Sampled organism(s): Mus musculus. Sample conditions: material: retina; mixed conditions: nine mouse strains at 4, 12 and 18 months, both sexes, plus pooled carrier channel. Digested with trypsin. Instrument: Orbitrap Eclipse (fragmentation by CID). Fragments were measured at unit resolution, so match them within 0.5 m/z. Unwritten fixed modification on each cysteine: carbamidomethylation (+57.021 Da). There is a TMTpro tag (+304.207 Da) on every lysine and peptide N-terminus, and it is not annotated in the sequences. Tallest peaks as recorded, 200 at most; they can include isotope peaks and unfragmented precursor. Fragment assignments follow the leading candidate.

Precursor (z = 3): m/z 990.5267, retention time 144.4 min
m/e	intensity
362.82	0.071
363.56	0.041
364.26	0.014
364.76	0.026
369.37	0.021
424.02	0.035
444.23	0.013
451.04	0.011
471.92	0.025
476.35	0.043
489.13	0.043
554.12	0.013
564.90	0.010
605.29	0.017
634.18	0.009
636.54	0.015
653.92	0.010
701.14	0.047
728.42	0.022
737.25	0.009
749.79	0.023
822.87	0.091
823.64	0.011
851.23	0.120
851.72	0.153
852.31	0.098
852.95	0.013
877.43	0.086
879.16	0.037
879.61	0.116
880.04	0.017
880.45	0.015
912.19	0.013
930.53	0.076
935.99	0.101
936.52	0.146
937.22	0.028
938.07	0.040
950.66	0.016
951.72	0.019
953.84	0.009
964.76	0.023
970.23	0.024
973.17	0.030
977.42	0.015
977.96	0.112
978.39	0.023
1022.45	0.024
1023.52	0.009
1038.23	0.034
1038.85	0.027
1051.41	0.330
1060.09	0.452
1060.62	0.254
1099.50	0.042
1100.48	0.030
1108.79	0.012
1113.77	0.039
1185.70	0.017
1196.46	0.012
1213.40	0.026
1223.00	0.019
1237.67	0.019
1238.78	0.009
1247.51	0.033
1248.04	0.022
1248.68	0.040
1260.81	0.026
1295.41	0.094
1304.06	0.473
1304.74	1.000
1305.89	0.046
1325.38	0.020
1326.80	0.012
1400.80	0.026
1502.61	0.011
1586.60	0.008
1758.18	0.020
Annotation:
b17++ 1304.06
b13++ 1060.09
b13-H2O++ 1051.41
y7 851.72
b11++ 936.52
b10++ or a3 879.61
b12-H2O++ 977.96
b17-H2O++ 1295.41
b9++ or a2 822.87
b7++ 701.14
y4 476.35
y9 1099.50
y9 isotope 1100.48
b7 1400.80
b8++ 749.79
b16++ 1248.04
b1++ 369.37
b10 1758.18
Best candidate: KLGDNTYPFLLTFPDYLPCS (99%)
Calculated monoisotopic mass: 2968.5542 Da | Intensity explained: 44% | Source protein: S-arrestin (Sag, P20443) | Position in protein: 111-130 | Specificity: one end was not made by the enzyme | Residues whose order the peaks leave open: L2-Y7, F9-L10, T12-F13, P14-Y16, P18-S20